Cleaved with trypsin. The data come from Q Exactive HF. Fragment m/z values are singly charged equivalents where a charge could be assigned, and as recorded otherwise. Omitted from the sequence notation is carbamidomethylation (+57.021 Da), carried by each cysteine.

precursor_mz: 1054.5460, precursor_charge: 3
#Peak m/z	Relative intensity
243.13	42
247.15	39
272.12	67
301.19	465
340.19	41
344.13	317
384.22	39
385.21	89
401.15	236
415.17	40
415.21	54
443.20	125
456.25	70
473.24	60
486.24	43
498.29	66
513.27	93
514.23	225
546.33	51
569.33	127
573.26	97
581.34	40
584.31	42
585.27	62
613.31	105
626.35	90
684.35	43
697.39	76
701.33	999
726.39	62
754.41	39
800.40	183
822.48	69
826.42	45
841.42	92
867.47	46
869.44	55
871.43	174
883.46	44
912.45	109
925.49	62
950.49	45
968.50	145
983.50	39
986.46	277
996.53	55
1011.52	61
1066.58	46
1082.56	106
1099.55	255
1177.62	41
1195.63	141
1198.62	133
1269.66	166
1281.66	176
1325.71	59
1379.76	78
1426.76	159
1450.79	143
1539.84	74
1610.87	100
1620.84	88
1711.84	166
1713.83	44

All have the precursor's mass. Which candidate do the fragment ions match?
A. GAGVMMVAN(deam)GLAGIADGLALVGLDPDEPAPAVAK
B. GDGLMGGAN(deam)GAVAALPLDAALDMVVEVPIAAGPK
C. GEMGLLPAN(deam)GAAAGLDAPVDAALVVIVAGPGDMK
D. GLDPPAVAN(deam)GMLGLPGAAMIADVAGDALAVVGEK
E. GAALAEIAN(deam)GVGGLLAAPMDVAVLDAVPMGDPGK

E, which is GAALAEIAN(deam)GVGGLLAAPMDVAVLDAVPMGDPGK.

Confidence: probable, 95%
Labelled peaks: 243.13 int EI | 272.12 int N(deam)GV | 301.19 y3+ | 344.13 int PMD | 384.22 b5+ | 385.21 int ALAE | 401.15 int PMGD | 415.17 int APMD | 443.20 int PMDV | 473.24 y5+ | 513.27 b6+ | 514.23 int PMDVA | 613.31 int PMDVAV | 626.35 b7+ | 697.39 b8+ | 701.33 y7+ | 800.40 y8+ | 869.44 b10+ | 871.43 y9+ | 950.49 b11-H2O+ | 968.50 b11+ | 986.46 y10+ | 1082.56 b13+ | 1099.55 y11+ | 1177.62 b14-H2O+ | 1195.63 b14+ | 1198.62 y12+ | 1269.66 y13+ | 1379.76 b16+ | 1450.79 b17+ | 1711.84 y17+